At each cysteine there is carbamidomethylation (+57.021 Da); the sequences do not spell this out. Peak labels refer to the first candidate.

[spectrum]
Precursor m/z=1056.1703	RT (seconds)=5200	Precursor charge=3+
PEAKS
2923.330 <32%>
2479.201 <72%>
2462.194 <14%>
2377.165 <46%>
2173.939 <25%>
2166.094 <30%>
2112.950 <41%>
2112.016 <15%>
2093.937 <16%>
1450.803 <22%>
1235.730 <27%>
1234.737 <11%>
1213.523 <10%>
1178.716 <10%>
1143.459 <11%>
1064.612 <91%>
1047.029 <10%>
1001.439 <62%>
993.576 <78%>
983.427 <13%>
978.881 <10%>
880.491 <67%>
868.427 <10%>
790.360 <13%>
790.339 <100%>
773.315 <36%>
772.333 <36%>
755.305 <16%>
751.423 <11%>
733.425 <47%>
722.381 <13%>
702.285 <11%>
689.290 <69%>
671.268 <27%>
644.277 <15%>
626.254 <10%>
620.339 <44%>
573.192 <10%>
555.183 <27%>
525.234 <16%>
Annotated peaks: 573.192 b6-NH3; 620.339 y5; 689.290 b7; 733.425 y6; 772.333 b8-H2O; 773.315 b8-NH3; 790.339 b8; 880.491 y7; 983.427 b10-H2O; 993.576 y8; 1001.439 b10; 1064.612 y9; 1213.523 b12; 1450.803 y13; 2166.094 y20; 2173.939 b22; 2377.165 y22; 2923.330 b28
Leading candidate: QGMGSEVTPNPDSSNSQSEGLAIFIYNVPK (very likely)
PTMs: none | Calculated monoisotopic mass: 3165.4925 Da | Backbone bonds with an ion: 11 of 29 | Source protein: Complement component 5 (c5, A0A8C9XJE4) | Position in protein: 407-436 | Precursor neutral mass: 3165.489 Da

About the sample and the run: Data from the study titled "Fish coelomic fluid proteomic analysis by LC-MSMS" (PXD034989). The proteins underwent trypsin digestion. The instrument used was timsTOF Pro.